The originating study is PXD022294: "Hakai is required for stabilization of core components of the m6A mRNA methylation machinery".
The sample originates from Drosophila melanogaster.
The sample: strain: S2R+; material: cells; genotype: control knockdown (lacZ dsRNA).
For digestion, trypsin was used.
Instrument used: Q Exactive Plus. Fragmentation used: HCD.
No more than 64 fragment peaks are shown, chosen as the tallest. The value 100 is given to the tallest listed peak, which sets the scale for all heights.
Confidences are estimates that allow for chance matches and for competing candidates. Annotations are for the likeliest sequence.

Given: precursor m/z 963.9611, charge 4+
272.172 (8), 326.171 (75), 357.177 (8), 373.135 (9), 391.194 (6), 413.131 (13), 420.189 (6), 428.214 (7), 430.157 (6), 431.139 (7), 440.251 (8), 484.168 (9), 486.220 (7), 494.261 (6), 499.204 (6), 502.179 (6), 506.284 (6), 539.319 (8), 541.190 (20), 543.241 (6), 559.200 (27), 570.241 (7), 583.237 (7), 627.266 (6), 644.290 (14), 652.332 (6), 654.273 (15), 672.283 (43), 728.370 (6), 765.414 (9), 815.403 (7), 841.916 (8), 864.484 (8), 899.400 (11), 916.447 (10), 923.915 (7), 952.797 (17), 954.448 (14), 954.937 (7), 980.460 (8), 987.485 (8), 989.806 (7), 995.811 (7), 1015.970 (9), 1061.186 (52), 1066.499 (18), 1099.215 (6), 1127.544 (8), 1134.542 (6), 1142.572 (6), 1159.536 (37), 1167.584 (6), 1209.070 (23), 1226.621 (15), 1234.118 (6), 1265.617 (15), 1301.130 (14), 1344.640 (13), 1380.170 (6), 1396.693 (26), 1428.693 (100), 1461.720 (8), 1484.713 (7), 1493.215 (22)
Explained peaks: [(391.194, "y3 +TDR"), (923.915, "y14++"), (980.460, "y15++ +L"), (1015.970, "y16++ +A"), (1066.499, "y17++ +T"), (1159.536, "y18++ +W"), (1209.070, "y19++ +V"), (1265.617, "y20++ +L"), (1301.130, "y21++ +A"), (1344.640, "y22++ +S"), (1380.170, "y23++ +A"), (1428.693, "y24++ +P"), (952.797, "y24+++"), (1493.215, "y25++ +E"), (995.811, "y25+++"), (1061.186, "y27+++ +PV"), (431.139, "b4"), (502.179, "b5 +A"), (559.200, "b6 +G"), (672.283, "b7 +I"), (1127.544, "y18-CH4SO++"), (1396.693, "y24-CH4SO++"), (1484.713, "y25-NH3++"), (413.131, "b4-H2O"), (484.168, "b5-H2O"), (541.190, "b6-H2O"), (654.273, "b7-H2O"), (644.290, "a7"), (326.171, "int. PVE"), (357.177, "int. DAGI"), (373.135, "int. DADA"), (440.251, "int. PASAL"), (494.261, "int. PVEPA"), (539.319, "int. PASALV")]
Peptide matches:
- EDADAGIPVEPASALVWTALFLAQHYDYM(ox)RDTDR (99%)
Elemental formula: C171H254N44O56S
Share of listed intensity explained: 75%
Bond coverage: 17 of 33
Source protein: N(Alpha)-acetyltransferase 15/16, isoform A (Naa15-16, Q9VWI2)
Position in protein: 362-395
Taxon: Drosophila melanogaster
Precursor neutral mass: 3851.815 Da
Residues the ladder does not order: E1-D4, P8-V9, F21-D31, T32-R34